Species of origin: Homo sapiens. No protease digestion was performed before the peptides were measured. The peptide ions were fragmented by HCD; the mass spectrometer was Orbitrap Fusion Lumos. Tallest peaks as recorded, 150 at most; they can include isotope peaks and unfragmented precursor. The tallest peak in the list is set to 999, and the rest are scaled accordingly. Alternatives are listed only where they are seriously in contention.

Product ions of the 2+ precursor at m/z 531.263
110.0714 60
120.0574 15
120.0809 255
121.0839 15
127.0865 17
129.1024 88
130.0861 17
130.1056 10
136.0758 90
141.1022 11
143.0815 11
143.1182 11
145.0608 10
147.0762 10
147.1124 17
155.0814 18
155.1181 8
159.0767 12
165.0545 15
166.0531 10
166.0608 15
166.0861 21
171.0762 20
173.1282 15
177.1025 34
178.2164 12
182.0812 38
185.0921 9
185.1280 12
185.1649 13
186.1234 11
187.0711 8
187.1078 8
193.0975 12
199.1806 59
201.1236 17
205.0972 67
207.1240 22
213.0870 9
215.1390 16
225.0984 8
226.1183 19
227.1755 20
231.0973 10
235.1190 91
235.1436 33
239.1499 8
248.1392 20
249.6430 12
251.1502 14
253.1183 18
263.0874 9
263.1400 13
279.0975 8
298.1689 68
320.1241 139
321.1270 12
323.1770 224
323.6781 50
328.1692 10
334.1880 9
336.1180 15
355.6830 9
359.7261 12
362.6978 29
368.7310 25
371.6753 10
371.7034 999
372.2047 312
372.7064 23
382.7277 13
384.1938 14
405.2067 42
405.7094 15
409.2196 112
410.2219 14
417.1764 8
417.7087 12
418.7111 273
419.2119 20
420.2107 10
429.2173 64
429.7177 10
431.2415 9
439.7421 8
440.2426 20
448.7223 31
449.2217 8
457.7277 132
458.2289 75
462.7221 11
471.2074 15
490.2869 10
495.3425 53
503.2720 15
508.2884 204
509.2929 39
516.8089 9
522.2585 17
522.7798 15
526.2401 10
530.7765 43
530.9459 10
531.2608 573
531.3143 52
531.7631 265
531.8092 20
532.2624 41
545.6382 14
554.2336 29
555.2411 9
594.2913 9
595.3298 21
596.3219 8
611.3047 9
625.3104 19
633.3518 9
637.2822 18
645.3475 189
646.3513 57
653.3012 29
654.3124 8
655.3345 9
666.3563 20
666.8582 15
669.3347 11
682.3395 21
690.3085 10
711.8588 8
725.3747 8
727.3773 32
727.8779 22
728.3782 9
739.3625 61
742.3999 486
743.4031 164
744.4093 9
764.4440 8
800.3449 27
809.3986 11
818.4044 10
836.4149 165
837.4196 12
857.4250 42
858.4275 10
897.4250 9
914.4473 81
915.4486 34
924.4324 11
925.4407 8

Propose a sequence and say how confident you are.
FGDPHVRSF
Confidence: almost certain

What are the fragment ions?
[(166.0861, "y1"), (253.1183, "y2"), (409.2196, "y3"), (508.2884, "y4"), (645.3475, "y5"), (323.1770, "y5 2+"), (742.3999, "y6"), (371.7034, "y6 2+"), (857.4250, "y7"), (429.2173, "y7 2+"), (914.4473, "y8"), (457.7277, "y8 2+"), (205.0972, "b2"), (320.1241, "b3"), (417.1764, "b4"), (554.2336, "b5"), (653.3012, "b6"), (809.3986, "b7"), (405.2067, "b7 2+"), (448.7223, "b8 2+"), (725.3747, "y6-NH3"), (362.6978, "y6-H2O 2+"), (897.4250, "y8-NH3"), (177.1025, "a2"), (526.2401, "a5"), (625.3104, "a6"), (522.2585, "p-H2O 2+"), (531.2608, "p 2+"), (185.0921, "int. DP-CO"), (207.1240, "int. PH-CO"), (213.0870, "int. DP"), (235.1190, "int. PH"), (334.1880, "int. PHV"), (490.2869, "int. PHVR"), (110.0714, "H immonium"), (120.0809, "F immonium"), (121.0839, "F immonium 13C"), (321.1270, "b3 13C"), (323.6781, "y5 2+ 13C"), (372.2047, "y6 2+ 13C"), (372.7064, "y6 2+ 13C2"), (405.7094, "b7 2+ 13C"), (410.2219, "y3 13C"), (429.7177, "y7 2+ 13C"), (449.2217, "b8 2+ 13C"), (458.2289, "y8 2+ 13C"), (509.2929, "y4 13C"), (531.7631, "p 2+ 13C"), (532.2624, "p 2+ 13C2"), (555.2411, "b5 13C"), (646.3513, "y5 13C"), (743.4031, "y6 13C"), (744.4093, "y6 13C2"), (858.4275, "y7 13C"), (915.4486, "y8 13C")]

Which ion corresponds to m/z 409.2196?
What appears at m/z 409.2196 is y3, namely the last 3 residues (RSF), charge 1+.

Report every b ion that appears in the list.
b2, b3, b4, b5, b6, b7 and b8.